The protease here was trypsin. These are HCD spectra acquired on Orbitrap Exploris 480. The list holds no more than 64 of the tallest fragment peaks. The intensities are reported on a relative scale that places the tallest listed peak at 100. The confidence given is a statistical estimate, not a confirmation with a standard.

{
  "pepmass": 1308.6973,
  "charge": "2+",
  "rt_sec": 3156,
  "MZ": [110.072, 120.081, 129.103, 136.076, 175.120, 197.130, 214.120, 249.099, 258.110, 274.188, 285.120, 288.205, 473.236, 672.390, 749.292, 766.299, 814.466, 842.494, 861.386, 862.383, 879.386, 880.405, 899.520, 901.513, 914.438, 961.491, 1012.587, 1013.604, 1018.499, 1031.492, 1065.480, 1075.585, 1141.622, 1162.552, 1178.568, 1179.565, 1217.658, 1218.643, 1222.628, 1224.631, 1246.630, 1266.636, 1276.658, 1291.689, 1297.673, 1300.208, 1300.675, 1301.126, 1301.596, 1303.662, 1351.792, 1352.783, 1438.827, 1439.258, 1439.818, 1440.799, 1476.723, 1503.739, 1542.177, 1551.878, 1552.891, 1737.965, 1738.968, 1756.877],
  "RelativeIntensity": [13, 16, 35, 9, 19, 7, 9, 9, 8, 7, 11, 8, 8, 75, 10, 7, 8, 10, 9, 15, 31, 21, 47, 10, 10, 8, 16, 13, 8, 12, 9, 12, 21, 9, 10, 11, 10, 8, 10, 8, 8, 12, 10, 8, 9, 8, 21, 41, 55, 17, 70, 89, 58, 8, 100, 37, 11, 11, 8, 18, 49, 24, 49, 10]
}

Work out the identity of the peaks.
175.12 -> y1 +R | 274.19 -> y2 +V | 672.39 -> y6 | 842.49 -> y8 +GL | 899.52 -> y9 +G | 1012.59 -> y10 +I | 1141.62 -> y11 +E | 1351.79 -> y13 +PI | 1438.83 -> y14 +S | 1551.88 -> y15 +L | 1737.97 -> y16 +W | 766.30 -> b8 | 879.39 -> b9 +I | 1065.48 -> b10 +W | 1178.57 -> b11 +L | 258.11 -> b3-H2O | 861.39 -> b9-H2O | 1756.88 -> b17-H2O | 1179.57 -> b11+i | 1439.82 -> y14+i | 1738.97 -> y16+i

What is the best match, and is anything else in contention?
SSTMSTGNIWLSPIEIGGLPGLMVR, very likely, 90%